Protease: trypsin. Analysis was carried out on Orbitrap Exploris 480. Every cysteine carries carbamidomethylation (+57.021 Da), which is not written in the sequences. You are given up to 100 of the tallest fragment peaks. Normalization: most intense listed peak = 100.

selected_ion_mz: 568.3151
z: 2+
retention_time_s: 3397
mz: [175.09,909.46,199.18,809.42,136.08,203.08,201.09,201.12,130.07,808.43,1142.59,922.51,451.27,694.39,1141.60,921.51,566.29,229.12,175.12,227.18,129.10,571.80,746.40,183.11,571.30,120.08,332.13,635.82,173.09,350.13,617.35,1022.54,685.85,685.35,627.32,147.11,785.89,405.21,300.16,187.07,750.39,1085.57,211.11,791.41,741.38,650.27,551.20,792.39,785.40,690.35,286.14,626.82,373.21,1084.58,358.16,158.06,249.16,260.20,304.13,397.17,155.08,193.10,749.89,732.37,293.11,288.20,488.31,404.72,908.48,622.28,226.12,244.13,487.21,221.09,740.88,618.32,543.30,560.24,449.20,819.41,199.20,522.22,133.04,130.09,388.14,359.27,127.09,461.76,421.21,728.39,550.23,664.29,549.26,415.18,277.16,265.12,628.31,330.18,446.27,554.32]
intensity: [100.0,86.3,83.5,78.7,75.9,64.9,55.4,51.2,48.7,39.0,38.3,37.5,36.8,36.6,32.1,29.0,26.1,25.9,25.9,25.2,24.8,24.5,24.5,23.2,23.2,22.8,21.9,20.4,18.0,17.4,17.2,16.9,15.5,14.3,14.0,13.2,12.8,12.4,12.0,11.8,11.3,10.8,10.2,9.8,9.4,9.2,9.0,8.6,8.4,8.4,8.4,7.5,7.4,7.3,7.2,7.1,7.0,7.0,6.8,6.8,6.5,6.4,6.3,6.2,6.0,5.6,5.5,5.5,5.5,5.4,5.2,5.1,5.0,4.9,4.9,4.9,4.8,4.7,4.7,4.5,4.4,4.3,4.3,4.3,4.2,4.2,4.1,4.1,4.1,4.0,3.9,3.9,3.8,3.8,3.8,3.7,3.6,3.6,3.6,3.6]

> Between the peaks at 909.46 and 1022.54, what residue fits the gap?
For a gap of 113.08, the match is leucine or isoleucine (L/I), with residue mass 113.08.

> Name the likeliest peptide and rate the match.
LLYQ(+0.98)EEVLK
Posterior probability: 99%
Alternative assignments: nothing close

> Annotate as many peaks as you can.
909.46 = y7, 199.18 = a2, 136.08 = imm. Y, 227.18 = b2, 129.10 = y1-18, 746.40 = y6, 617.35 = y5, 1022.54 = y8, 147.11 = y1, 551.20 = internal YQ(+0.98)EE, 358.16 = internal EEV, 260.20 = y2, 488.31 = y4, 487.21 = internal Q(+0.98)EEV, 130.09 = y1-17, 388.14 = internal Q(+0.98)EE, 359.27 = y3, 728.39 = y6-18

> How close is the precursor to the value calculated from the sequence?
That is an error of -1.4 ppm, since the calculated m/z is 568.3159.

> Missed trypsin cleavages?
No, none.